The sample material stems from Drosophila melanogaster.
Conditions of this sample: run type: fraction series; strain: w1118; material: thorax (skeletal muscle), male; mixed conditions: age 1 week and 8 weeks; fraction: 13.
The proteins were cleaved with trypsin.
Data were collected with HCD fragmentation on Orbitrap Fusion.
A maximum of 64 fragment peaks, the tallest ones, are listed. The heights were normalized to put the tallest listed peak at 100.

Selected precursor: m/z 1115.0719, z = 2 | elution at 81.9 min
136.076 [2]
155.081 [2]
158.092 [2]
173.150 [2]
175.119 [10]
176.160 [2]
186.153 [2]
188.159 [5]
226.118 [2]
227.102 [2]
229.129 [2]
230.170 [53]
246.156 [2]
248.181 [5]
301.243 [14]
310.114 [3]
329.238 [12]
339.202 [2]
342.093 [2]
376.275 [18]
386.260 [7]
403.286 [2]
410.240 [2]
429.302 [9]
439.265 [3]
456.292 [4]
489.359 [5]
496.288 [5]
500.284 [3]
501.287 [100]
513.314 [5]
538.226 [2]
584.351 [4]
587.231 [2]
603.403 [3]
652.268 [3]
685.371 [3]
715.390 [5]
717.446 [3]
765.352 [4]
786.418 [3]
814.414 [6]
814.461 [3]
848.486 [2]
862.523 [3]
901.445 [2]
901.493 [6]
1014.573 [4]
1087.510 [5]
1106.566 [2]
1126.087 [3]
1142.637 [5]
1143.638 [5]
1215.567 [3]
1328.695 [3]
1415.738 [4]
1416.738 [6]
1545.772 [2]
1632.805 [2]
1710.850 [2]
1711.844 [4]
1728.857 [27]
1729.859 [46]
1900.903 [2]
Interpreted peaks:
175.119,y1+
246.156,y2+
456.292,y4+
513.314,y5+
584.351,y6+
715.390,y7+
814.461,y8+
901.493,y9+
1014.573,y10+
1142.637,y11+
1328.695,y13+
1415.738,y14+
1728.857,y17+
1900.903,y19+
329.238,b1+
386.260,b2+
501.287,b3+
685.371,b5+
814.414,b6+
901.445,b7+
1087.510,b9+
1215.567,b10+
158.092,y1-NH3+
229.129,y2-NH3+
439.265,y4-NH3+
496.288,y5-NH3+
1710.850,y17-H2O+
1711.844,y17-NH3+
301.243,a1+
786.418,a6+
1106.566,p-NH3++
155.081,internal GP
226.118,internal AGP
339.202,internal AGPL
587.231,internal PSESGE
230.170,intact tag
1143.638,y11+ M+1
1416.738,y14+ M+1
1729.859,y17+ M+1
Suggested sequence: (tmt)-VGDPSESGEQLSVMAGPLAR
Chance of being right: 99%
Molecular formula: C91[13C]4H158N25[15N]O33S
Monoisotopic mass: 2228.1310 Da
Precursor mass error: -0.8 ppm
Matched intensity: 80%
Bond coverage: 16 of 19
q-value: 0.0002
Species: Drosophila melanogaster
Neutral mass: 2228.129 Da